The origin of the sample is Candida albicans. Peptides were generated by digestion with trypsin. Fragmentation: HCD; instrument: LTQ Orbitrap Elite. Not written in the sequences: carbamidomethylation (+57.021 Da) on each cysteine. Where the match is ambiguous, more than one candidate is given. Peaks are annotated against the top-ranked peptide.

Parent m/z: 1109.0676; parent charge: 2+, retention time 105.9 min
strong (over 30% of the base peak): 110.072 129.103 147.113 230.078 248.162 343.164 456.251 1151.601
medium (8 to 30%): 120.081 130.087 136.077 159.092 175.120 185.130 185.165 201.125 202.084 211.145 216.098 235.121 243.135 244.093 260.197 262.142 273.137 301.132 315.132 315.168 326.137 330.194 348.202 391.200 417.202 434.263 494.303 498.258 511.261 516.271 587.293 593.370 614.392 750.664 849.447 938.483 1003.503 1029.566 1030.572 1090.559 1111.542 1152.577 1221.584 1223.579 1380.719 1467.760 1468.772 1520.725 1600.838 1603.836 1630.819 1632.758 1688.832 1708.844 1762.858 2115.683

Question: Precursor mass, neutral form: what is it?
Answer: 2216.121 Da, found by subtracting 1.00728 from the m/z and multiplying the difference by 2.

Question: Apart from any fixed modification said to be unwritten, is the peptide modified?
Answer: No, none to report.

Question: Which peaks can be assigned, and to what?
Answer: 147.113: y1 +K; 248.162: y2 +T; 434.263: y4 +SV; 1151.601: y10; 1467.760: y13 +STK; 230.078: b2 +ND; 343.164: b3 +I; 456.251: b4 +L; 587.293: b5 +M; 129.103: y1-H2O; 130.087: y1-NH3; 326.137: b3-NH3; 202.084: a2; 315.168: a3; 201.125: internal VT; 216.098: internal TN; 243.135: internal IE; 391.200: internal NYI; 417.202: internal ESVT; 136.077: immonium Y; 1468.772: y13 isotope

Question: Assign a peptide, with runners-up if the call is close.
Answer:
- NDILMYSTKPTNYIESVTK, 99%

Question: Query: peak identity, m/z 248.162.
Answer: m/z 248.162 is identified as y2, representing the last 2 residues (TK), charge 1+.